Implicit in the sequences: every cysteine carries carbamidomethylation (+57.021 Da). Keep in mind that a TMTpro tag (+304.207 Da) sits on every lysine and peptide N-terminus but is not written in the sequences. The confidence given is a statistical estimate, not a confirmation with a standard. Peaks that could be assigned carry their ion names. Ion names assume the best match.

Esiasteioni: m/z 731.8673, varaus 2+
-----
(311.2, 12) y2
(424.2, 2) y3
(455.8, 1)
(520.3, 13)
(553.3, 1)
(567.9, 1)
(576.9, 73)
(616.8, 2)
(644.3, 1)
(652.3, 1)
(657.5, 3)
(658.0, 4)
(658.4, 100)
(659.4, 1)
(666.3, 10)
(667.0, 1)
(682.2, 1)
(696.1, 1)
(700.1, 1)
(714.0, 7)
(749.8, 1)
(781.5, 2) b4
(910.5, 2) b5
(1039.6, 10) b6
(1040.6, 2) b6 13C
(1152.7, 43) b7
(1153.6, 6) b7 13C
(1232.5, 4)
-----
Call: YLAEEELYE
Certainty: 99%
Next best: none
Intensity explained: 25%
Bond coverage: 4 of 8
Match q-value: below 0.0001

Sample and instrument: Sampled organism(s): Streptomyces formicae. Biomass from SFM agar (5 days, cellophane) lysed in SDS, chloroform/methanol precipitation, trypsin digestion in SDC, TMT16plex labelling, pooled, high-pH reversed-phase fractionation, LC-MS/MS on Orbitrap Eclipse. Recorded for this sample: material: whole-cell biomass; medium: SFM agar; time: 5 days growth. Cleaved with trypsin. These are CID spectra acquired on Orbitrap Eclipse. Expect fragment mass errors of up to 0.5 m/z.